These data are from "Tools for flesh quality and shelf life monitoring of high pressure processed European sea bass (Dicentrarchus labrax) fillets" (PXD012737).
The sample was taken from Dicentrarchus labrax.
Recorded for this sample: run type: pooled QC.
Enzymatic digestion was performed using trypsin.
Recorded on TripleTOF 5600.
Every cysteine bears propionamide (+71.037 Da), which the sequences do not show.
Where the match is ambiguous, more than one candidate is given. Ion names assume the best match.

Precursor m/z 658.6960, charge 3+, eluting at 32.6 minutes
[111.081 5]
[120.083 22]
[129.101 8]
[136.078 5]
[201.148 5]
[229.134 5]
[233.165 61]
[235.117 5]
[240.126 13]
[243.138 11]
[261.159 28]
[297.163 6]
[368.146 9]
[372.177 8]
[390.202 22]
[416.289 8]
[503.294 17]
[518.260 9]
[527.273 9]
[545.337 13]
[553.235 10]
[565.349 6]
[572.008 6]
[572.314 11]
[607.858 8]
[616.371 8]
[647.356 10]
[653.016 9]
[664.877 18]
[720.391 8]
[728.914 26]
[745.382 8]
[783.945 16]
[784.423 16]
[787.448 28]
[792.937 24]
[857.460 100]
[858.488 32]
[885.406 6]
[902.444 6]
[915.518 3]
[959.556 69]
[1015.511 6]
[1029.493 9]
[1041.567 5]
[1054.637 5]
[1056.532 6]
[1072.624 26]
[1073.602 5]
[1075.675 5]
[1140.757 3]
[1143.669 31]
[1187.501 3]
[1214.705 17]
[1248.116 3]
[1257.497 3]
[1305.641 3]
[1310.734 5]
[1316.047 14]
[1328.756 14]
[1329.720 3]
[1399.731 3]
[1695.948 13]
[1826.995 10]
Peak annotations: imm. F 120.08, a2 233.17, b2 261.16, int EIE 372.18, b3 390.20, b4 518.26, y4 545.34, y11²⁺ 607.86, prec-NH3³⁺ 653.02, y12²⁺ 664.88, y13-NH3²⁺ 720.39, y13²⁺ 728.91, y14-H2O²⁺ 783.95, y14-NH3²⁺ 784.42, y14²⁺ 792.94, y15²⁺ 857.46, b8-NH3 885.41, b8 902.44, y8 959.56, b9 1015.51, y9-H2O 1054.64, y9 1072.62, y10 1143.67, y11 1214.71, y12-H2O 1310.73, y12 1328.76, y16 1827.00
Call: FLEQQNAALTAEIEKLR
Conf.: 99%
Also possible: none
Modified residues: none; Monoisotopic mass: 1973.0582 Da; Precursor mass error: +4.0 ppm; Matched intensity: 66%; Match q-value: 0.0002; Observed mass: 1973.066 Da; Residues whose order the peaks leave open: T10-I13, E14-R17